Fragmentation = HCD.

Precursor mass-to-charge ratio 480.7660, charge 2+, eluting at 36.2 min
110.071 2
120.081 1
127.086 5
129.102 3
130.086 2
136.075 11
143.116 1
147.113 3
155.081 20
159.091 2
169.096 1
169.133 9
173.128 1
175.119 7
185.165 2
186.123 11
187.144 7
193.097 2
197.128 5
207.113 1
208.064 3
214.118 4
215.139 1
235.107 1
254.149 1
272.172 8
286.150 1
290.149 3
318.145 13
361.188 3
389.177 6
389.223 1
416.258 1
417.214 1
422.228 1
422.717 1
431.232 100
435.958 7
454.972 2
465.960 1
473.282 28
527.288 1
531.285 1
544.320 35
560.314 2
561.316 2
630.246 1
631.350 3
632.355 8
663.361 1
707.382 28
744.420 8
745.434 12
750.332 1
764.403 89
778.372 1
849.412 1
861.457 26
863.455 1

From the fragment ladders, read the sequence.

Given a precursor m/z of 480.7660 and a charge of 2+, the neutral mass equals 959.517 Da.

y series, C-terminal residue first, counted from water plus a proton (19.018):
y1 175.119: +156.101 = R
y3 416.258: +241.139 = a gap that could be L/I + Q
y4 473.282: +57.024 = G
y5 544.320: +71.038 = A
y6 707.382: +163.062 = Y
y7 764.403: +57.021 = G
y8 861.457: +97.054 = P
Delta (MH+ - last y): 99.07 = V

Start at 1.007 (a proton) and follow the b series from the N-terminus:
b2 197.128: +196.121 = a gap that could be P + V
b3 254.149: +57.021 = G
b4 417.214: +163.065 = Y

These singly charged ions give only part of the sequence: VPGYAG[241.139 Da]R.

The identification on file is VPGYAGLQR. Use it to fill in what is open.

LQ weighs 241.143, for the gap of 241.139.
Peptide mass: 959.519 Da (calculated).

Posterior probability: 99%
Marked peaks:
m/z 127.086: int. PG-28
m/z 136.075: immonium Y
m/z 155.081: int. PG
m/z 169.133: a2
m/z 175.119: y1
m/z 197.128: b2
m/z 207.113: int. YA-28
m/z 235.107: int. YA
m/z 254.149: b3
m/z 286.150: y2-17
m/z 318.145: int. PGY
m/z 416.258: y3
m/z 417.214: b4
m/z 422.717: y8-17(2+)
m/z 431.232: y8(2+)
m/z 473.282: y4
m/z 527.288: y5-17
m/z 544.320: y5
m/z 707.382: y6
m/z 764.403: y7
m/z 861.457: y8